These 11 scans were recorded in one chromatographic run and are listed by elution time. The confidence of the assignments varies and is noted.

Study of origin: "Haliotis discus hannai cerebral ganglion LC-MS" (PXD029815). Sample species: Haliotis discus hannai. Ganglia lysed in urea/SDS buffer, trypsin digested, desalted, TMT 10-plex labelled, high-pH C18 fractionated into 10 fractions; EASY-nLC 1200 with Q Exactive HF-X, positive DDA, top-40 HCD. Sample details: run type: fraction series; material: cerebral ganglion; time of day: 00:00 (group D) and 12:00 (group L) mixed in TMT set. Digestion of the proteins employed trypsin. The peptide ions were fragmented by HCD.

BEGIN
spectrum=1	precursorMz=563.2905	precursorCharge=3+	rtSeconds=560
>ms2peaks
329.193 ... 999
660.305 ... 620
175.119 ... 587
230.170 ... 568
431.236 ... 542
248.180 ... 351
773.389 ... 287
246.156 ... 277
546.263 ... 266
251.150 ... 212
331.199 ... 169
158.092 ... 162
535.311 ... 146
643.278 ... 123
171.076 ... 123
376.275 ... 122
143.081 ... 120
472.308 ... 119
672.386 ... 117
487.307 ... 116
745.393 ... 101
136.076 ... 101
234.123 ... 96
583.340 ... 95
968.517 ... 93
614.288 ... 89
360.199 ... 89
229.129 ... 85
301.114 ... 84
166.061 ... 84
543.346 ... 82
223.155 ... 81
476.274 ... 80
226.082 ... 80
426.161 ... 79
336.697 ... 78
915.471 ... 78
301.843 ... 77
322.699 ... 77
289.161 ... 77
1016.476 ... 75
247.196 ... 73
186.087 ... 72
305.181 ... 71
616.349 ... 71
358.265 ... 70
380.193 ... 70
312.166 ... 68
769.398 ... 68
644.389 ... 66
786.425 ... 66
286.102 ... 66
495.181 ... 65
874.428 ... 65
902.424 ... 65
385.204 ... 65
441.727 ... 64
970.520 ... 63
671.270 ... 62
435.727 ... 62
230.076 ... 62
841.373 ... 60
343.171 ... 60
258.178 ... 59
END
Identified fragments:
m/z 660.305: y6
m/z 175.119: y1
m/z 230.170: tag ion
m/z 431.236: y4
m/z 773.389: y7
m/z 246.156: y2
m/z 546.263: y5
m/z 158.092: y1-NH3
m/z 643.278: y6-NH3
m/z 472.308: b2
m/z 672.386: b4
m/z 360.199: y3
m/z 229.129: y2-NH3
m/z 301.114: int(NDA)
m/z 543.346: b3
m/z 336.697: b4++
m/z 915.471: b6
m/z 1016.476: y9
m/z 186.087: int(NA)
m/z 358.265: b1
m/z 769.398: b5-NH3
m/z 644.389: a4
m/z 786.425: b5
m/z 902.424: y8
m/z 385.204: b5-NH3++
m/z 230.076: int(ND)
m/z 343.171: y3-NH3
Proposed sequence: [+229.1629]-KNAENELNDANAR, 95%; alternatively K[+229.1629]NAENELNDANAR, 5%

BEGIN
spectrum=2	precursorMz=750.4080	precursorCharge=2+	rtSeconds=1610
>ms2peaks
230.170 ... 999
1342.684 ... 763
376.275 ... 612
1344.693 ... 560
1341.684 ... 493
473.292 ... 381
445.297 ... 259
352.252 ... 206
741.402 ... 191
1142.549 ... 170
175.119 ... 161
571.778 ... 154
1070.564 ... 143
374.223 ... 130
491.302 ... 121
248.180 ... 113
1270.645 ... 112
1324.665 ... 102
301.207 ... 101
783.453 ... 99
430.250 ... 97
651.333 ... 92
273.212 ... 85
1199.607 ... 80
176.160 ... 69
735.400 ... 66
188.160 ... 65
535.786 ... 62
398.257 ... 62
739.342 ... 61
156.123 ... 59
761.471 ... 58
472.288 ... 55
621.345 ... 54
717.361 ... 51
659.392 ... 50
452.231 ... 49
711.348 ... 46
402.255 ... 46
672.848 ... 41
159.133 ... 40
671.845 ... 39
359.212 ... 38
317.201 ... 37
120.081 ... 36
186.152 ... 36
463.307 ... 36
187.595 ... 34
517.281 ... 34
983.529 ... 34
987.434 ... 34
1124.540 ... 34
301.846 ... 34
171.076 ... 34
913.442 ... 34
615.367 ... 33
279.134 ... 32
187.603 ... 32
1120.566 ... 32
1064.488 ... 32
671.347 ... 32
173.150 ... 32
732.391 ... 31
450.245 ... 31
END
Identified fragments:
m/z 230.170: tag ion
m/z 376.275: y1
m/z 445.297: y2-H2O
m/z 741.402: parent-H2O++
m/z 1070.564: y8
m/z 301.207: b1
m/z 430.250: b2
m/z 273.212: a1
m/z 1199.607: y9
m/z 535.786: y8++
m/z 739.342: b5
m/z 761.471: y5
m/z 711.348: a5
m/z 402.255: a2
m/z 463.307: y2
m/z 517.281: b3
m/z 983.529: y7
m/z 1124.540: b9
Proposed sequence: [+229.1629]-AESAENALSK[+229.1629] plus a sodium ion in place of a proton (+21.982 Da), site not determined, 90%

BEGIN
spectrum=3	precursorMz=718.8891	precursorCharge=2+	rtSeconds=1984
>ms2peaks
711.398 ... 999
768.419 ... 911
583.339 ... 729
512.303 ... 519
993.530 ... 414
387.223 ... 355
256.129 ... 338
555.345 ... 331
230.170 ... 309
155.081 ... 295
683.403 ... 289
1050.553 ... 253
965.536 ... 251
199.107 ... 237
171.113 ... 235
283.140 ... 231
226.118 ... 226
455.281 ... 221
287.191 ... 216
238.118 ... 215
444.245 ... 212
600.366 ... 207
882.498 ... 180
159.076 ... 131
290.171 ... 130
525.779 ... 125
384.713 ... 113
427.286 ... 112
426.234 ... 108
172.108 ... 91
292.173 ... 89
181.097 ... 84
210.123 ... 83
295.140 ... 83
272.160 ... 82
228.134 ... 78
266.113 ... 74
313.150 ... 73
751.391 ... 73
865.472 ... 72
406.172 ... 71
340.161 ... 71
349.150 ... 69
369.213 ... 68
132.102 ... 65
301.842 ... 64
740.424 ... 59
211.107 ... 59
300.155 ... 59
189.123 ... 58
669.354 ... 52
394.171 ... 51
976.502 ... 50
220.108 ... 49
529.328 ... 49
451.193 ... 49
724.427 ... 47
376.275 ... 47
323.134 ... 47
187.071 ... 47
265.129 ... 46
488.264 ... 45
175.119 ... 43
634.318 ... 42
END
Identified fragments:
m/z 711.398: b6
m/z 768.419: b7
m/z 583.339: b5
m/z 512.303: b4
m/z 993.530: b9
m/z 387.223: y4
m/z 256.129: int(GPT)
m/z 555.345: a5
m/z 230.170: tag ion
m/z 155.081: int(GP)
m/z 683.403: a6
m/z 1050.553: b10
m/z 965.536: a9
m/z 199.107: int(PT)
m/z 171.113: y2-H2O
m/z 283.140: int(QGP)
m/z 226.118: int(PQ)
m/z 455.281: b3
m/z 287.191: b1
m/z 238.118: int(GPT-H2O)
m/z 444.245: y5
m/z 159.076: int(TG)
m/z 290.171: y3
m/z 427.286: a3
m/z 426.234: y5-H2O
m/z 181.097: int(PT-H2O)
m/z 272.160: y3-H2O
m/z 313.150: int(GPTG)
m/z 751.391: b7-NH3
m/z 865.472: b8
m/z 340.161: int(GPQG)
m/z 369.213: y4-H2O
m/z 132.102: y1
m/z 740.424: a7
m/z 189.123: y2
m/z 669.354: y7
m/z 976.502: b9-NH3
Proposed sequence: [+229.1629]-GPAGAQGPQGPTGL, 99%

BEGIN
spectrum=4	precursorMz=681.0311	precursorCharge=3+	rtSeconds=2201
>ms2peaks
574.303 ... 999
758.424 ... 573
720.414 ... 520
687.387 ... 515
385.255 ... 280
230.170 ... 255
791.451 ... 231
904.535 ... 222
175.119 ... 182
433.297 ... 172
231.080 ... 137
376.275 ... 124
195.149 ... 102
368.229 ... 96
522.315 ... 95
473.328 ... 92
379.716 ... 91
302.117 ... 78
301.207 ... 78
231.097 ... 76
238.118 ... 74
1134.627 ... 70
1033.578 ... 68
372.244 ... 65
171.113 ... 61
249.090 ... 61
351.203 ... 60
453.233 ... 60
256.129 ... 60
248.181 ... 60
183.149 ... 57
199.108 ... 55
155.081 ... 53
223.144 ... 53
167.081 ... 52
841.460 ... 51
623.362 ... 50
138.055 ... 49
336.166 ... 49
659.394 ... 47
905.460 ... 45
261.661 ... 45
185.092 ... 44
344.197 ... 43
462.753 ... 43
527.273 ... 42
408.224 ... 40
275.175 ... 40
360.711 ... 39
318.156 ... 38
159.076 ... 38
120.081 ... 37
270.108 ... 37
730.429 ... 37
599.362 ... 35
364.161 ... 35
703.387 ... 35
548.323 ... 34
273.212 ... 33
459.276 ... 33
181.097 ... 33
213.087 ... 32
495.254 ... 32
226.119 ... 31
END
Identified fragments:
m/z 574.303: b4
m/z 758.424: b6
m/z 720.414: y6
m/z 687.387: b5
m/z 385.255: y3
m/z 230.170: tag ion
m/z 791.451: y7
m/z 904.535: y8
m/z 175.119: y1
m/z 231.080: int(M[+15.9949]T-H2O)
m/z 368.229: y3-NH3
m/z 522.315: y4
m/z 301.207: b1
m/z 231.097: int(TE)
m/z 1134.627: y10
m/z 1033.578: y9
m/z 372.244: b2
m/z 171.113: int(PT-CO)
m/z 249.090: int(M[+15.9949]T)
m/z 199.108: int(PT)
m/z 841.460: b7-CH4SO
m/z 623.362: y5
m/z 336.166: int(PTH)
m/z 659.394: a5
m/z 905.460: b7
m/z 261.661: y4++
m/z 360.711: y6++
m/z 318.156: int(PTH-H2O)
m/z 159.076: int(AS)
m/z 730.429: a6
m/z 703.387: y6-NH3
m/z 273.212: a1
m/z 459.276: b3
m/z 181.097: int(PT-H2O)
m/z 213.087: int(TE-H2O)
Proposed sequence: [+229.1629]-AASDIAM[+15.9949]TELAPTHPIR via the M+2 peak, 99%

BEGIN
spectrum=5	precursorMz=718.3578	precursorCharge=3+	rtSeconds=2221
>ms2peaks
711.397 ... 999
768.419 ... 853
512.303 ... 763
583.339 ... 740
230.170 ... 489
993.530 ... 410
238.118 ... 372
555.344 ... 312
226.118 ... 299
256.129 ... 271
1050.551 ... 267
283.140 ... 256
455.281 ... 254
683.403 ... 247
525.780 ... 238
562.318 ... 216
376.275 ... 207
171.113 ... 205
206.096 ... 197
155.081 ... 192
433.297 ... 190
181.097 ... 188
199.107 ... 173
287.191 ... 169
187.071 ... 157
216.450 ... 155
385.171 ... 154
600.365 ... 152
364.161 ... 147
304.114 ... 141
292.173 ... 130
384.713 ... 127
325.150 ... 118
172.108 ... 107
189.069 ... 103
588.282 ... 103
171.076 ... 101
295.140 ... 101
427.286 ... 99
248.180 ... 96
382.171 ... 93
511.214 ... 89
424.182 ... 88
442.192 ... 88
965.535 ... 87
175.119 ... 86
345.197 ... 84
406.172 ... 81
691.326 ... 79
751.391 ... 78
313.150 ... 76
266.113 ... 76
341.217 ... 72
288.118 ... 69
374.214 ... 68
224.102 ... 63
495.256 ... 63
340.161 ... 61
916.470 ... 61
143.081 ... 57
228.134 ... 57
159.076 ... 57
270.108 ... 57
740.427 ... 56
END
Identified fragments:
m/z 711.397: b6
m/z 768.419: b7
m/z 512.303: b4
m/z 583.339: b5
m/z 230.170: tag ion
m/z 993.530: b9
m/z 238.118: int(GPT-H2O)
m/z 555.344: a5
m/z 226.118: int(PAG)
m/z 256.129: int(GPT)
m/z 1050.551: b10
m/z 283.140: int(QGP)
m/z 455.281: b3
m/z 683.403: a6
m/z 287.191: b1
m/z 385.171: int(PTGE)
m/z 189.069: y2-H2O
m/z 427.286: a3
m/z 965.535: a9
m/z 751.391: b7-NH3
m/z 313.150: int(GPTG)
m/z 288.118: int(TGE)
m/z 340.161: int(GPQG)
m/z 270.108: int(TGE-H2O)
m/z 740.427: a7
Proposed sequence: [+229.1629]-GPAGAQGPQGPTGLSGPTGEMG, 90%

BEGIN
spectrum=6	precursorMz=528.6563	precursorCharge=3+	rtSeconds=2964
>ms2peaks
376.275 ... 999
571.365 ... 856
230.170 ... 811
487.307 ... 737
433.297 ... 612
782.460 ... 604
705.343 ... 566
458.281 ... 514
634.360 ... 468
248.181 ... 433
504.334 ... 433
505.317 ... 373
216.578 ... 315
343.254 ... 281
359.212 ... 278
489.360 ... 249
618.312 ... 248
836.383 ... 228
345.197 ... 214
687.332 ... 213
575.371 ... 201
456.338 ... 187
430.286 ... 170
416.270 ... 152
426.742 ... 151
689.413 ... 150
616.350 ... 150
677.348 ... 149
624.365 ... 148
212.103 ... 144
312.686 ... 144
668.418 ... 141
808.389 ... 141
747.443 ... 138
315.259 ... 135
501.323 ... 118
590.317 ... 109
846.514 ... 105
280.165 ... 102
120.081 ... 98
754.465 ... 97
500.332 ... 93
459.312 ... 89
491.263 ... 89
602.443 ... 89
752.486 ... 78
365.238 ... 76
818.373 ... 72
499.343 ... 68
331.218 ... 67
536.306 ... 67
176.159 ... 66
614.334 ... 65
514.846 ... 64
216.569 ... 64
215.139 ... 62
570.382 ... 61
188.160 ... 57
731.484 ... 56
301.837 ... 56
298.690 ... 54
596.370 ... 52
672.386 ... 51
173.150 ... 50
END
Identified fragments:
m/z 376.275: y1
m/z 230.170: tag ion
m/z 487.307: b3
m/z 489.360: y2
m/z 416.270: b2
m/z 426.742: b6++
m/z 624.365: b4
m/z 312.686: b4++
m/z 846.514: y5
m/z 459.312: a3
m/z 491.263: b7++
m/z 602.443: y3
m/z 731.484: y4
m/z 596.370: a4
Proposed sequence: [+229.1629]-SVAHIDELIK[+229.1629] via the M+1 peak, 99%

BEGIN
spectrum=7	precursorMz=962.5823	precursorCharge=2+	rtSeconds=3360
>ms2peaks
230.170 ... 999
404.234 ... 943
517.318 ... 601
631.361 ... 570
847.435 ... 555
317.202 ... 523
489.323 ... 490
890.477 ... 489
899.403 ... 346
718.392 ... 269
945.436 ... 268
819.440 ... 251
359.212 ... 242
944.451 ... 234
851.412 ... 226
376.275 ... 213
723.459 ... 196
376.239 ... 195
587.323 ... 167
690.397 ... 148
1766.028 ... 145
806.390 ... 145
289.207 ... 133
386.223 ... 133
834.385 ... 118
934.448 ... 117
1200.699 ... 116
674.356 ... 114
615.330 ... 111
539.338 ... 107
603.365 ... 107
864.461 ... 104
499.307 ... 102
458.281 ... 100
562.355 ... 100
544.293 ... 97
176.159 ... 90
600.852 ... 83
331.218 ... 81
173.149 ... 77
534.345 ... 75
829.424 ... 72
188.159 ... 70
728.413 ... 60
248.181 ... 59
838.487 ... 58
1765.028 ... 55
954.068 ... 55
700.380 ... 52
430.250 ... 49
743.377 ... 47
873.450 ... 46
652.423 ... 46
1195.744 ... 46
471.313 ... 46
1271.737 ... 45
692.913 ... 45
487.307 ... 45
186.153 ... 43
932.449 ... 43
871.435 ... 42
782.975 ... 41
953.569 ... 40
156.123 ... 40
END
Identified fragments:
m/z 230.170: tag ion
m/z 359.212: b1
m/z 376.275: y1
m/z 723.459: y4
m/z 1200.699: b7
m/z 615.330: b4
m/z 539.338: y2
m/z 544.293: b3
m/z 600.852: b7++
m/z 331.218: a1
m/z 728.413: b5
m/z 838.487: y5
m/z 954.068: parent-NH3++ isotope
m/z 430.250: b2
m/z 652.423: y3
m/z 1195.744: y6
m/z 1271.737: b8
m/z 692.913: b9++
m/z 782.975: y10++
m/z 953.569: parent-NH3++
Proposed sequence: [+229.1629]-EANAIK[+229.1629]DALYK[+229.1629] via the M+1 peak, 99%

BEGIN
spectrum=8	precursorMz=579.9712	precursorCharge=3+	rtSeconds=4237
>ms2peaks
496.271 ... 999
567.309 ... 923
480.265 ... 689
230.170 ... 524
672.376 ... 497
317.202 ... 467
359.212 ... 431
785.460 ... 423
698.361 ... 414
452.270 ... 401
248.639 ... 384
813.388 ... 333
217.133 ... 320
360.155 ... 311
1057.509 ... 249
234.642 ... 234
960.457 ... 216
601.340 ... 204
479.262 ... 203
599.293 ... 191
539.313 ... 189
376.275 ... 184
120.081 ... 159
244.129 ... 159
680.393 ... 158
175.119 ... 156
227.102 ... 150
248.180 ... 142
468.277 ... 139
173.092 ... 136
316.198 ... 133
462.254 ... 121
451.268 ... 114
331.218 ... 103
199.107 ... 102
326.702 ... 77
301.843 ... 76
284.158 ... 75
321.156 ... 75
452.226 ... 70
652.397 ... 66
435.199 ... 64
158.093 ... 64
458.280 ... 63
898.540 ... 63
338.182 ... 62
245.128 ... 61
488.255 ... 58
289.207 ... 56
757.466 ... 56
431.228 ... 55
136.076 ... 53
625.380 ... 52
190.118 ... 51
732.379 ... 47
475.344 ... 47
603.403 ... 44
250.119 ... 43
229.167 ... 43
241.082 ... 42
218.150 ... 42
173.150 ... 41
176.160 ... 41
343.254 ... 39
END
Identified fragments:
m/z 496.271: b2
m/z 567.309: b3
m/z 230.170: tag ion
m/z 359.212: b1
m/z 698.361: y5
m/z 248.639: b2++
m/z 813.388: y6
m/z 217.133: int(PF-CO)
m/z 360.155: int(PFD)
m/z 1057.509: y8
m/z 960.457: y7
m/z 599.293: y4
m/z 539.313: a3
m/z 120.081: F immonium
m/z 680.393: b4
m/z 175.119: y1
m/z 468.277: a2
m/z 331.218: a1
m/z 284.158: b3++
m/z 321.156: y2-NH3
m/z 452.226: y3
m/z 652.397: a4
m/z 435.199: y3-NH3
m/z 158.093: y1-NH3
m/z 338.182: y2
m/z 245.128: int(PF)
m/z 136.076: Y immonium
Proposed sequence: [+229.1629]-EHAIPFDVFNYR via the M+1 peak, 99%

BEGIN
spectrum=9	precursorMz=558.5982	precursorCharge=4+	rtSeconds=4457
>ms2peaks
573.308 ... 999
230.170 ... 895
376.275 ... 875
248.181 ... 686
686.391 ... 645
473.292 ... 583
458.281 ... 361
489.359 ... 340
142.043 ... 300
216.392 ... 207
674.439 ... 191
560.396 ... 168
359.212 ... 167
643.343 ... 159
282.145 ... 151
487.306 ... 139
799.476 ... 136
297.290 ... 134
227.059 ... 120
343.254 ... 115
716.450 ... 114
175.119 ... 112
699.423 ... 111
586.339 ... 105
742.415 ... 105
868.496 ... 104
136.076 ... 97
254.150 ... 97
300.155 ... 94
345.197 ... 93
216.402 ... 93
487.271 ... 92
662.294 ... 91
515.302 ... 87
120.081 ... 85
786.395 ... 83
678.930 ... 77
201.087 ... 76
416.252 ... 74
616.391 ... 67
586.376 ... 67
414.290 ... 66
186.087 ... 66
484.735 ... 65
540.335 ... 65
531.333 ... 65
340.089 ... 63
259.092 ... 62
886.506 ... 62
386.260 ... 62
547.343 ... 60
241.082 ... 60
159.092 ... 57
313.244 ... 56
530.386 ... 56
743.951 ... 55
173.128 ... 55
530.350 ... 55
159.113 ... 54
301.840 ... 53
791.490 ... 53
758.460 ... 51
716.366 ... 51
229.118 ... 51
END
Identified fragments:
m/z 573.308: b3
m/z 230.170: tag ion
m/z 376.275: y1
m/z 686.391: b4
m/z 458.281: b2
m/z 489.359: y2
m/z 674.439: y4
m/z 560.396: y3
m/z 359.212: b1
m/z 487.306: int(K[+229.1629]E)
m/z 799.476: b5
m/z 716.450: y9++
m/z 868.496: b6-H2O
m/z 678.930: b8++
m/z 201.087: int(EA)
m/z 616.391: y7++
m/z 186.087: int(AN)
m/z 886.506: b6
m/z 229.118: int(DL)
Proposed sequence: [+229.1629]-EVDLLSLK[+229.1629]EANAIK[+229.1629] via the M+1 peak, 99%

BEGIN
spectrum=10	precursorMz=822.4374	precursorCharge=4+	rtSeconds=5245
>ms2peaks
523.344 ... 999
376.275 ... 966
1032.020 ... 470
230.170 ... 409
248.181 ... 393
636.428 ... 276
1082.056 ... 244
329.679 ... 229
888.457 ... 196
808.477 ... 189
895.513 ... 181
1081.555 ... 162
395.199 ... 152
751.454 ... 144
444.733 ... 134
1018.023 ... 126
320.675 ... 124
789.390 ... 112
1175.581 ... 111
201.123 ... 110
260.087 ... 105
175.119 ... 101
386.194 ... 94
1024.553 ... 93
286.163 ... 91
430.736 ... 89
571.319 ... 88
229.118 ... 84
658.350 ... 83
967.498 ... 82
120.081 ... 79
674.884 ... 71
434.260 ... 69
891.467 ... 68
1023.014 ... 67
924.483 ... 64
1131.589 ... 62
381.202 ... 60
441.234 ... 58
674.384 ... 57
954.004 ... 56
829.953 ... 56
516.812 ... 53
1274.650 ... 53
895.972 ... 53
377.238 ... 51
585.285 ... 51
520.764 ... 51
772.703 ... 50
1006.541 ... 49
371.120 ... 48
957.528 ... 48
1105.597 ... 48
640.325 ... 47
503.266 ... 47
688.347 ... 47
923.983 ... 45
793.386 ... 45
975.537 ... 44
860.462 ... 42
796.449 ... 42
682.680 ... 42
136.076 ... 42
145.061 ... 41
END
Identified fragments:
m/z 230.170: tag ion
m/z 175.119: y1
m/z 120.081: F immonium
m/z 891.467: y9
m/z 585.285: b9++
m/z 520.764: b8++
m/z 640.325: b4
m/z 503.266: b3
Proposed sequence: [+229.1629]-DASHLTADEIQ[+0.9840]ALHGALHAVIGASGPLSFR via the M+2 peak, 25%; alternatively [+229.1629]-DASHLTADEIQALHGALHAVIGASGPLSFR via the M+3 peak, 15%; alternatively another sequence or form, 60%

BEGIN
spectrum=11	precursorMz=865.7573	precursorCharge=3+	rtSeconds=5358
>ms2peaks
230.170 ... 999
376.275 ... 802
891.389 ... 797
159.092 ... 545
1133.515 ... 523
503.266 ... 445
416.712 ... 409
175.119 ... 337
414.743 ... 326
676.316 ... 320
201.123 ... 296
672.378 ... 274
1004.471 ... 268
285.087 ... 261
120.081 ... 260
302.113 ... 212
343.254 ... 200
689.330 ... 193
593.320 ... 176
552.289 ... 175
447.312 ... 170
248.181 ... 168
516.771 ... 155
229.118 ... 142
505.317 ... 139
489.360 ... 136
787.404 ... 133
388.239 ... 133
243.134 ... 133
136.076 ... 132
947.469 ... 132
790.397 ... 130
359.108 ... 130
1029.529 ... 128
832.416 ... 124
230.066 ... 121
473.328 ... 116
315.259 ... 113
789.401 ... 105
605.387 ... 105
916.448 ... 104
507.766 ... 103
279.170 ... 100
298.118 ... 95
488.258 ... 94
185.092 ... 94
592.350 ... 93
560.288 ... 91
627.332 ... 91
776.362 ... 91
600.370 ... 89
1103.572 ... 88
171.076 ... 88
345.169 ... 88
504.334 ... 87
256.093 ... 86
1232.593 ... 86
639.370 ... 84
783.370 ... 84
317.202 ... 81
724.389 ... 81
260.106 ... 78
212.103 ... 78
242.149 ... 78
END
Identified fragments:
m/z 230.170: tag ion
m/z 416.712: b5++
m/z 175.119: y1
m/z 672.378: y6
m/z 552.289: b8++
m/z 516.771: b7++
m/z 787.404: y7
m/z 1029.529: y9
m/z 832.416: b5
m/z 916.448: y8
m/z 507.766: b7-H2O++
m/z 488.258: y4
m/z 1103.572: b8
Proposed sequence: [+229.1629]-RMEADISAMQSDLEDAINAQR via the M+2 peak, 85%; alternatively [+229.1629]-RMEADISAMQ[+0.9840]SDLEDAINAQR via the M+1 peak, 5%